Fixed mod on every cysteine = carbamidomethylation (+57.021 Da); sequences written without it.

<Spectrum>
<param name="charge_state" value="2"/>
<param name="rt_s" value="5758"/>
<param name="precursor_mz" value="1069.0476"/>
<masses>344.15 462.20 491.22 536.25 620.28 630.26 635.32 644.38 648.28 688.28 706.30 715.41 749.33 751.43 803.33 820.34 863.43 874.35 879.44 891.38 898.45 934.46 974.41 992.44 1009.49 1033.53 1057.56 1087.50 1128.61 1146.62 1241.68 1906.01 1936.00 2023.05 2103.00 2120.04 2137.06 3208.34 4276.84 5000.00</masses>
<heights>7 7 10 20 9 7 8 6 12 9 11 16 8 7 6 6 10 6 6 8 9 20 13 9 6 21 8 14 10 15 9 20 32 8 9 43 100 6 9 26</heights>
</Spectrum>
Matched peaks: 644.38 (y5) | 715.41 (y6) | 1057.56 (y9) | 1128.61 (y10) | 1241.68 (y11) | 1936.00 (y16) | 2023.05 (y17) | 462.20 (b4) | 648.28 (b5) | 749.33 (b6) | 1009.49 (b8) | 630.26 (b5-H2O) | 992.44 (b8-NH3) | 620.28 (a5)
Top hit: NSPYWTFLANDIANLEIR
Confidence: very high
Competing matches: n/a
Modified residues: none
Elemental formula: C98H145N25O29
Calculated monoisotopic mass: 2136.0640 Da
Precursor error: +7.8 ppm
Cleavages seen: 10 of 17
Measured neutral mass: 2136.081 Da

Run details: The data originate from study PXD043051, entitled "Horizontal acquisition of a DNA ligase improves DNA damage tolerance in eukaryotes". The sample was sourced from Adineta vaga. The sample: material: whole animal soluble protein extract. Proteins were subjected to digestion with trypsin. MS/MS acquired on timsTOF Pro.